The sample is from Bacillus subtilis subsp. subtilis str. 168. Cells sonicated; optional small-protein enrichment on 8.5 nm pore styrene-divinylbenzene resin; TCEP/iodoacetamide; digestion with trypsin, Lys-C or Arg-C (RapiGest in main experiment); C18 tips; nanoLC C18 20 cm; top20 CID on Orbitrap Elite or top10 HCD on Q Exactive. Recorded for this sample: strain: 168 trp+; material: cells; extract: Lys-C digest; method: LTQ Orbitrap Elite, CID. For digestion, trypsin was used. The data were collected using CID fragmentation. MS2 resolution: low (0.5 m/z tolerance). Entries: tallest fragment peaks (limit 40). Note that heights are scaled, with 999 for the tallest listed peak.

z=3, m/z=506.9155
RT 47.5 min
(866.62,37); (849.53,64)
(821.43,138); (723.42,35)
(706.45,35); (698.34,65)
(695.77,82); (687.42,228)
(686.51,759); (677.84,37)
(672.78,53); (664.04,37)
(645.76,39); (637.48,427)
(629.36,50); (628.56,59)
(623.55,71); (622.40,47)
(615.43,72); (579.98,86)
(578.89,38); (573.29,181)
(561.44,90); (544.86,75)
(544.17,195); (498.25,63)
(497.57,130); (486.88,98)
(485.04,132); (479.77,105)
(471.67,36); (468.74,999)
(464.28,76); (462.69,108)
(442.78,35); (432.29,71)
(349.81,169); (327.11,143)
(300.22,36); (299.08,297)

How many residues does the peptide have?
12 residues in total.

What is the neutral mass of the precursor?
It comes to 1517.725 Da, via (m/z − 1.00728) × 3.

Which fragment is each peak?
y3 = 432.29, y4 = 561.44, y5 = 698.34, y5(2+) = 349.81, y7(2+) = 442.78, y10(2+) = 645.76, y11(3+) = 468.74, b7 = 821.43, b8(2+) = 479.77, b10(2+) = 637.48, b11(2+) = 686.51, b9(2+) or y4-NH3 = 544.17

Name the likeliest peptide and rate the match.
DLRYSGEHEWVK
Assignment confidence: very high